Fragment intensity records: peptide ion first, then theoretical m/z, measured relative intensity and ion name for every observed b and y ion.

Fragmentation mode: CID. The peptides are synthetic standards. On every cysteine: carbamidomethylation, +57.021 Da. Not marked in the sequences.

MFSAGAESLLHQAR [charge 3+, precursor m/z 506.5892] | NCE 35
279.116, 0.18 = b2
366.148, 0.03 = b3
374.215, 0.01 = y3
412.741, 0.02 = y7++
477.262, 0.02 = y8++
511.274, 0.02 = y4
512.780, 0.01 = y9++
541.291, 0.16 = y10++
576.810, 0.10 = y11++
620.326, 1.00 = y12++
624.358, 0.01 = y5
694.286, 0.53 = b7

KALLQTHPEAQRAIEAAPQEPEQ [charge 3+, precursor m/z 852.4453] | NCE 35
373.172, 0.36 = y3
502.214, 0.04 = y4
687.386, 0.02 = b12++
727.326, 0.78 = y6
779.447, 0.11 = b14++
792.473, 0.07 = b7
798.363, 0.18 = y7
869.400, 0.04 = y8
879.487, 0.27 = b16++
882.432, 0.02 = y16++
915.005, 1.00 = b17++
963.531, 0.04 = b18++
998.443, 0.04 = y9
1027.561, 0.44 = b19++
1092.082, 0.80 = b20++
1140.608, 0.02 = b21++
1205.130, 0.44 = b22++
1214.117, 0.07 = y22++

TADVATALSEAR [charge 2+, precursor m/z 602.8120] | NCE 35
173.092, 0.03 = b2
175.119, 0.03 = y1
246.156, 0.16 = y2
288.119, 0.32 = b3
375.199, 0.45 = y3
387.187, 0.28 = b4
458.225, 0.39 = b5
459.256, 0.06 = y9++
462.231, 0.92 = y4
516.770, 0.06 = y10++
552.288, 0.02 = y11++
559.272, 0.28 = b6
575.315, 0.86 = y5
630.309, 0.30 = b7
646.352, 0.49 = y6
743.393, 0.49 = b8
747.400, 0.79 = y7
818.437, 1.00 = y8
830.425, 0.26 = b9
917.505, 0.17 = y9
959.468, 0.09 = b10
1030.505, 0.12 = b11
1032.532, 0.31 = y10

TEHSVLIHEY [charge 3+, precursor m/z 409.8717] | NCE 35
182.081, 0.08 = y1
228.098, 0.02 = b4++
231.098, 0.03 = b2
277.632, 0.21 = b5++
281.137, 0.06 = y4++
311.124, 0.23 = y2
334.174, 0.18 = b6++
337.679, 0.50 = y5++
368.156, 0.08 = b3
387.213, 0.03 = y6++
430.729, 0.02 = y7++
448.183, 0.17 = y3
455.188, 0.07 = b4
459.246, 0.18 = b8++
499.259, 0.10 = y8++
523.767, 0.25 = b9++
554.257, 0.42 = b5
561.267, 1.00 = y4
563.780, 0.21 = y9++
667.341, 0.06 = b6
674.351, 0.74 = y5
773.419, 0.01 = y6
780.425, 0.03 = b7

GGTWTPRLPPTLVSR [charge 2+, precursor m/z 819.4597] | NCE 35
262.151, 0.02 = y2
361.219, 0.03 = y3
385.232, 0.02 = y7++
402.177, 0.01 = b4
435.235, 0.01 = b8++
441.774, 0.05 = y8++
474.303, 0.03 = y4
483.761, 0.02 = b9++
503.225, 0.04 = b5
519.825, 0.02 = y9++
568.351, 0.17 = y10++
575.351, 0.03 = y5
582.812, 0.05 = b11++
600.278, 0.02 = b6
618.875, 0.06 = y11++
639.354, 0.07 = b12++
672.404, 0.08 = y6
688.888, 0.04 = b13++
711.914, 0.06 = y12++
732.404, 0.05 = b14++
756.379, 0.27 = b7
762.438, 0.05 = y13++
769.457, 1.00 = y7
790.949, 0.12 = y14++
869.463, 0.22 = b8
882.541, 0.33 = y8
966.516, 0.03 = b9
1038.642, 0.02 = y9
1063.568, 0.02 = b10
1135.695, 0.02 = y10
1164.616, 0.08 = b11
1277.700, 0.10 = b12
1376.769, 0.11 = b13
1463.801, 0.17 = b14

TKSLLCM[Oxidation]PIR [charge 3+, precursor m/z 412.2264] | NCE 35
175.119, 0.06 = y1
193.132, 0.08 = y3++
215.637, 0.02 = b4++
230.150, 0.23 = b2
266.649, 0.12 = y4++
272.179, 0.07 = b5++
288.203, 0.05 = y2
317.182, 0.02 = b3
346.665, 0.67 = y5++
352.194, 0.36 = b6++
385.256, 1.00 = y3
403.207, 0.94 = y6++
425.712, 0.33 = b7++
430.266, 0.14 = b4
459.749, 0.05 = y7++
474.238, 0.04 = b8++
503.265, 0.82 = y8++
530.780, 0.06 = b9++
532.291, 0.51 = y4
543.350, 0.33 = b5
567.312, 0.10 = y9++
692.322, 0.17 = y5
703.381, 0.07 = b6
805.406, 0.03 = y6
850.416, 0.03 = b7